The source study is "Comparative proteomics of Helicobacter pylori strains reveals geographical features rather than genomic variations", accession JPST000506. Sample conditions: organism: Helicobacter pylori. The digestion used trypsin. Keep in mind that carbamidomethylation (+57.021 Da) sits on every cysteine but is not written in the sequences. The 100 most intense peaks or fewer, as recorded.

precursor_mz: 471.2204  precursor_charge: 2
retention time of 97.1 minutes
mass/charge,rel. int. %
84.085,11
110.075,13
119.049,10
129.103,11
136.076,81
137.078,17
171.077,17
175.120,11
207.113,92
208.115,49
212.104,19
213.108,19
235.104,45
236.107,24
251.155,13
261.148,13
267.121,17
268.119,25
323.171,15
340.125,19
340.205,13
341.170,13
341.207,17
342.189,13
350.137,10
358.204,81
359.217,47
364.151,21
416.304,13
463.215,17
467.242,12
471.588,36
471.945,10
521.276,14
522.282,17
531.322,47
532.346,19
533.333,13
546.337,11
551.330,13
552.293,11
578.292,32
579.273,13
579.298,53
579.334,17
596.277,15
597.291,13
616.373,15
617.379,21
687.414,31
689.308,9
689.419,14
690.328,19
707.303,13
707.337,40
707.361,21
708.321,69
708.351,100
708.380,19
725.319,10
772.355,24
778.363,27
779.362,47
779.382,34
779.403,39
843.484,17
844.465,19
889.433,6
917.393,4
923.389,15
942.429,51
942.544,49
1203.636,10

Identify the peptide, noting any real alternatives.
  YAEGYPNK [0.98]

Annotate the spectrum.
y1-H2O at 129.103, imm Y at 136.076, imm Y 13C at 137.078, a2 at 207.113, b2 at 235.104, int EGY at 350.137, y3 at 358.204, b3 at 364.151, y4 at 521.276, y5 at 578.292, y6 at 707.337, y7 at 778.363